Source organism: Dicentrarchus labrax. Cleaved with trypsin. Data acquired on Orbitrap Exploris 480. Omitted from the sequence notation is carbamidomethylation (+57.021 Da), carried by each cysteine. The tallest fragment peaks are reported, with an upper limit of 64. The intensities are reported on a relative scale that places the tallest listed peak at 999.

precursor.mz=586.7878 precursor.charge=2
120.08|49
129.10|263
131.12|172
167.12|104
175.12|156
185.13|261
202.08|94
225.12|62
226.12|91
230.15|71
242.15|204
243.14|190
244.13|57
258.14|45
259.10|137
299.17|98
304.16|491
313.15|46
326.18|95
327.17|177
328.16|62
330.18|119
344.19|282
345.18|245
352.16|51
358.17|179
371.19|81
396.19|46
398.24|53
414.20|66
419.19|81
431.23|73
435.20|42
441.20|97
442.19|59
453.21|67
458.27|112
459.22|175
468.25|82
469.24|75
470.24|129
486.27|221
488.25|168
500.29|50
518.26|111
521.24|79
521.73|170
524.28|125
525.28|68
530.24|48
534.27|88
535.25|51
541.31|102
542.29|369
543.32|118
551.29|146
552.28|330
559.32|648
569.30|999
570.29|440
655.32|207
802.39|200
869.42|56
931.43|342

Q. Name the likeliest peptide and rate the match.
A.
1) LQEFHVDER | near certain

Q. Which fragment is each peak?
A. 175.12 y1; 304.16 y2; 419.19 y3; 802.39 y6; 931.43 y7; 242.15 b2; 371.19 b3; 518.26 b4; 655.32 b5; 328.16 b5 2+; 869.42 b7; 521.24 y8-H2O 2+; 521.73 y8-NH3 2+; 225.12 b2-NH3; 352.16 int. HVD; 120.08 imm(F)

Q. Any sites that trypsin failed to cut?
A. It has none.